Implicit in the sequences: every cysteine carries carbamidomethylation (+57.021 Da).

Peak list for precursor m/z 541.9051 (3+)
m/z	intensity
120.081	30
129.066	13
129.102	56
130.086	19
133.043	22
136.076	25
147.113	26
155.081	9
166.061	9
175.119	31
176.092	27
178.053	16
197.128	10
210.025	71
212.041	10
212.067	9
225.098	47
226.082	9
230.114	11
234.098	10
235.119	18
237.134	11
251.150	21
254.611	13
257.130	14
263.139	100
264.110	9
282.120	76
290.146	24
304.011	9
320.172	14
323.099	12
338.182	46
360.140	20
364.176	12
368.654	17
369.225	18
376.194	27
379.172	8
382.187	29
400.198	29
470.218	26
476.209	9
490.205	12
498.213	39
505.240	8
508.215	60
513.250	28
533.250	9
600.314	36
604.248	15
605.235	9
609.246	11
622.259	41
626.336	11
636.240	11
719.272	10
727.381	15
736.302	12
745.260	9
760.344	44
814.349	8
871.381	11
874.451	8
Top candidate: HSGPENNQCSLHPF [almost certain, 99%]
Modified residues: only the fixed ones; Calculated monoisotopic mass: 1622.6896 Da; Mass error: +2.4 ppm; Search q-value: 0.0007; Specificity: one end was not made by the enzyme; Residues whose order the peaks leave open: H1-S2, S10-L11, P13-F14
Fragment assignments: 120.081 is immonium F, 133.043 is immonium C(cam), 155.081 is internal-GP, 225.098 is b2, 235.119 is internal-HP, 251.150 is internal-LH, 254.611 is b5^2, 263.139 is y2, 264.110 is b3-H2O, 282.120 is b3, 320.172 is internal-SLH-H2O, 338.182 is internal-SLH, 360.140 is b7-NH3^2, 368.654 is b7^2, 379.172 is b4, 382.187 is y3-H2O, 400.198 is y3, 490.205 is b5-H2O, 498.213 is internal-CSLH, 508.215 is b5, 600.314 is y5, 604.248 is b6-H2O, 605.235 is b6-NH3, 622.259 is b6, 719.272 is b7-NH3, 736.302 is b7, 760.344 is y6, 871.381 is y7-NH3

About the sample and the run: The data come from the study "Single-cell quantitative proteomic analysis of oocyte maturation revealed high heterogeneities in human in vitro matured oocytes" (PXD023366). The specimen is from Homo sapiens. The sample: material: oocyte (single cell); time: metaphase II; treatment: in vitro maturation. The protease used was trypsin. Precursors were fragmented using HCD; instrument: Q Exactive HF.